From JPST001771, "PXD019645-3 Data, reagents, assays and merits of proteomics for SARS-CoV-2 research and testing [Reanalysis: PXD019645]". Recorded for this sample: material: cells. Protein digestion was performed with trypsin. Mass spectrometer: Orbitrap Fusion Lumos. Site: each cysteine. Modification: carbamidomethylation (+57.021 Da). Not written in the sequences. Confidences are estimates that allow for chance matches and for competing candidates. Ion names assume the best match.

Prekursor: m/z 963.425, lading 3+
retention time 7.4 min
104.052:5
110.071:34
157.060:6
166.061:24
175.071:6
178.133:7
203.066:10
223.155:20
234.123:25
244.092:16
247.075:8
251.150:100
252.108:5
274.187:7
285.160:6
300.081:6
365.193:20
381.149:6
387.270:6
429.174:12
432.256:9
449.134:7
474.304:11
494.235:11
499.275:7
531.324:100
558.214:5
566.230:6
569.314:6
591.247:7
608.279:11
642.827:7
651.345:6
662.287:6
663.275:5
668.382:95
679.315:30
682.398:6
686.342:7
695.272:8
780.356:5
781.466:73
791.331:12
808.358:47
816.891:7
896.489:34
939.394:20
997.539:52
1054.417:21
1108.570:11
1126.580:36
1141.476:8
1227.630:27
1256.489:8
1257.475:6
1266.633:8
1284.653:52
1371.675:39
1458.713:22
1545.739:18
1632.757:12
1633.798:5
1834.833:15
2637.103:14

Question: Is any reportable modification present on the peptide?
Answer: No, none to report.

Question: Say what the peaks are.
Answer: [(274.19, "y2+ +RV"), (387.27, "y3+ +L"), (474.30, "y4+ +S"), (531.32, "y5+ +G"), (668.38, "y6+ +H"), (781.47, "y7+ +L"), (896.49, "y8+ +D"), (997.54, "y9+ +T"), (499.28, "y9++"), (1126.58, "y10+ +E"), (1227.63, "y11+ +T"), (1284.65, "y12+ +G"), (642.83, "y12++"), (1371.68, "y13+ +S"), (686.34, "y13++"), (1458.71, "y14+ +S"), (1545.74, "y15+ +S"), (816.89, "y16++ +S"), (1834.83, "y18+ +SD"), (251.15, "b2+ +LH"), (365.19, "b3+ +N"), (494.24, "b4+ +E"), (608.28, "b5+ +N"), (679.32, "b6+ +A"), (808.36, "b7+ +E"), (939.39, "b8+ +M"), (1054.42, "b9+ +D"), (1256.49, "b11+ +SD"), (1108.57, "y10-H2O+"), (1266.63, "y12-H2O+"), (591.25, "b5-NH3+"), (662.29, "b6-NH3+"), (791.33, "b7-NH3+"), (223.16, "a2+"), (157.06, "internal SS-H2O"), (175.07, "internal SS"), (203.07, "internal DS"), (244.09, "internal NE"), (247.08, "internal MD"), (252.11, "internal HN"), (381.15, "internal HNE"), (429.17, "internal NENA"), (449.13, "internal MDSD"), (104.05, "immonium M"), (110.07, "immonium H")]

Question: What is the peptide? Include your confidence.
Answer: LHNENAEMDSDSSSSGTETDLHGSLRV
Reliability: confident, 99%

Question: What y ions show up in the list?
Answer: y2, y3, y4, y5, y6, y7, y8, y9, y10, y11, y12, y13, y14, y15, y16 and y18.